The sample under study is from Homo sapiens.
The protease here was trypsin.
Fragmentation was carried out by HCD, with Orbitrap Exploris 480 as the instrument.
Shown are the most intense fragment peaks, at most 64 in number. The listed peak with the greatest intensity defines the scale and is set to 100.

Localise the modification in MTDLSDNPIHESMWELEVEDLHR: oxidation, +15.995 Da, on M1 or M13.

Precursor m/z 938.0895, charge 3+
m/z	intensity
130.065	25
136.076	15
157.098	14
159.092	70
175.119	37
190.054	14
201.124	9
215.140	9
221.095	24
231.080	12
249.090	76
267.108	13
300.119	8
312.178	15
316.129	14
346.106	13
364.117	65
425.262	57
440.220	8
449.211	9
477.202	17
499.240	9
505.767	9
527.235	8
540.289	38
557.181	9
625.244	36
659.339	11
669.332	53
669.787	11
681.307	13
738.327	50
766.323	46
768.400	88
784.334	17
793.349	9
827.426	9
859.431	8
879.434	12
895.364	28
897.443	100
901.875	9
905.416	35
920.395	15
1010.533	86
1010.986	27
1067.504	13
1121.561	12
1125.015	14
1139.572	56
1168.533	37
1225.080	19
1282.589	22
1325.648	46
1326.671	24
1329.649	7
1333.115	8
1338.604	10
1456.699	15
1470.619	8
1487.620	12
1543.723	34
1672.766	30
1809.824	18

Checked against b2 at 249.090, b3 at 364.117 and y19++ at 1168.533: M1 fits, no fit for M13. The peptide is M[Oxidation]TDLSDNPIHESMWELEVEDLHR; the site is M1.

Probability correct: 99%
Peak labels: imm W at 159.092, y1 at 175.119, internal-LS at 201.124, a2 at 221.095, b2-H2O at 231.080, b2 at 249.090, internal-HE at 267.108, b3-CH4SO at 300.119, y2 at 312.178, internal-WE at 316.129, b3-H2O at 346.106, b3 at 364.117, y3 at 425.262, y7-H2O++ at 440.220, b4 at 477.202, y8++ at 505.767, y4 at 540.289, y5 at 669.332, b12-H2O++ at 669.787, y6 at 768.400, y7-H2O at 879.434, y7 at 897.443, b15++ at 901.875, y14++ at 905.416, y8 at 1010.533, y17++ at 1067.504, y9-H2O at 1121.561, y18++ at 1125.015, y9 at 1139.572, y19++ at 1168.533, y20++ at 1225.080, y21++ at 1282.589, y10 at 1325.648, y22++ at 1333.115, y11 at 1456.699, b13 at 1487.620, y12 at 1543.723, y13 at 1672.766, y14 at 1809.824